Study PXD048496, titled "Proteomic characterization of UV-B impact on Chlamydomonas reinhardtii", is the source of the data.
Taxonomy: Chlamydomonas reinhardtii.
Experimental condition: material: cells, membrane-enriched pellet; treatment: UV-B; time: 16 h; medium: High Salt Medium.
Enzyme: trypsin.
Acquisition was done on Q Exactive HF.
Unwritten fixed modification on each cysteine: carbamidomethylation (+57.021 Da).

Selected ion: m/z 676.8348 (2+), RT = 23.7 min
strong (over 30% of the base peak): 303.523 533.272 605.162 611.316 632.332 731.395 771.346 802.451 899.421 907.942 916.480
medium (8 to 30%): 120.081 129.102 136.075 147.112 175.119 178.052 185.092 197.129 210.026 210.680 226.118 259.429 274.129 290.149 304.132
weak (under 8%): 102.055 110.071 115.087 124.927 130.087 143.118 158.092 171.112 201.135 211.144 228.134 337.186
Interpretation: AAFM(ox)NAVVAATDR
Match confidence: 0.99
Next best: none in contention
Monoisotopic mass: 1351.6554 Da
Bonds covered: 7 of 12
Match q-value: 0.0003
Protein match: Pyrroline-5-carboxylate reductase (CHLRE_03g154550v5, A8J7M2)
Location: 328-340
Species: Chlamydomonas reinhardtii
Measured neutral mass: 1351.655 Da
Order taken from the database: A1-F3, A9-D12
Fragment annotation: a2 115.09, immonium F 120.08, internal-AV-CO 143.12, y1-NH3 158.09, internal-AV 171.11, y1 175.12, b3 290.15, y5 533.27, y6 632.33, y7 731.40, y8 802.45, y9 916.48